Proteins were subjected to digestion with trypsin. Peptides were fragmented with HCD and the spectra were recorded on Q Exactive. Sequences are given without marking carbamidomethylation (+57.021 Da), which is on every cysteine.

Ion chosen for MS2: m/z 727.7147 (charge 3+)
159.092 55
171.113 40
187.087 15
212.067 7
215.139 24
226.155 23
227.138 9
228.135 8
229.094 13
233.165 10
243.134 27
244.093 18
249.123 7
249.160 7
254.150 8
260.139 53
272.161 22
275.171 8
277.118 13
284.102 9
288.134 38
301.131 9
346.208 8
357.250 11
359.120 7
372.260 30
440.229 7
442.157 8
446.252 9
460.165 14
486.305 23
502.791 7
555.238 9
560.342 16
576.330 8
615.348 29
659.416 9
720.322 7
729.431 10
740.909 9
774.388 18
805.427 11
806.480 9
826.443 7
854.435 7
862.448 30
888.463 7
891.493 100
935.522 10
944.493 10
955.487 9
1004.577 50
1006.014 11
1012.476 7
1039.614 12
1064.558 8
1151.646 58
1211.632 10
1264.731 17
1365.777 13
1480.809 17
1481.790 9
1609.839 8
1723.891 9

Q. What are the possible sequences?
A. GITWNEDTLFIYLENPKK
Probability correct: 99%
Lower-ranked matches: none found

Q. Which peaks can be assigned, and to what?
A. 159.09 [imm(W)] | 171.11 [b2] | 215.14 [internal-IT] | 226.16 [internal-PK] | 243.13 [internal-LE] | 244.09 [internal-NE] | 254.15 [b3-H2O] | 260.14 [internal-TW-CO] | 272.16 [b3] | 288.13 [internal-TW] | 301.13 [internal-WN] | 359.12 [internal-NED] | 372.26 [y3] | 440.23 [b4-H2O] | 446.25 [y7++] | 460.17 [internal-NEDT] | 486.31 [y4] | 502.79 [y8++] | 576.33 [y9++] | 615.35 [y5] | 740.91 [y12++] | 805.43 [y13++] | 862.45 [y14++] | 891.49 [y7] | 955.49 [y15++] | 1004.58 [y8] | 1006.01 [y16++] | 1012.48 [b9-H2O] | 1151.65 [y9] | 1264.73 [y10] | 1365.78 [y11] | 1480.81 [y12] | 1609.84 [y13] | 1723.89 [y14]

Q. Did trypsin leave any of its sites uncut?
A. It contains 1, located after K17.

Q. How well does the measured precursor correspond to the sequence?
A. Calculated m/z 727.7124 implies an error of +3.2 ppm.